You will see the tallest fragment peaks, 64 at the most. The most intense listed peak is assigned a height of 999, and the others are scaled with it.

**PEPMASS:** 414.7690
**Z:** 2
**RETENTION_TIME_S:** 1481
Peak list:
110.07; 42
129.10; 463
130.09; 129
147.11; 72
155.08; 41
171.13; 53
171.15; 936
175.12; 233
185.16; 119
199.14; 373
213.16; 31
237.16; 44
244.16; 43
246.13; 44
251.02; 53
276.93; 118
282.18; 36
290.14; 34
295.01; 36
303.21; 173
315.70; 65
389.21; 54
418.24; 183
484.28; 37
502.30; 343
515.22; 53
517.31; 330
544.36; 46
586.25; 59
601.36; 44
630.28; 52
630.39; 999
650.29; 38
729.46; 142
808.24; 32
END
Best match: VVLVDRK (high, 99%)
Elemental formula: C37H69N11O10
Calculated mass: 827.5229 Da
Precursor error: +0.7 ppm
Backbone bonds with an ion: 6 of 6
Source protein: Desmoplakin (DSP, P15924)
Protein positions: 2517-2523
Organism: Homo sapiens
Fragment annotation: 630.39 -> y5, 171.15 -> a2, 129.10 -> y1-18, 199.14 -> b2, 517.31 -> y4, 418.24 -> y3, 303.21 -> y2, 729.46 -> y6, 130.09 -> y1-17, 185.16 -> int(VL-28), 147.11 -> y1, 315.70 -> y5^2, 484.28 -> int(LVDR), 213.16 -> int(VL)

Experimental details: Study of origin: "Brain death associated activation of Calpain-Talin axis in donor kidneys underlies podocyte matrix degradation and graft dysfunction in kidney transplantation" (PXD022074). Species: Homo sapiens. Protease used: trypsin. The instrument used was Q Exactive HF.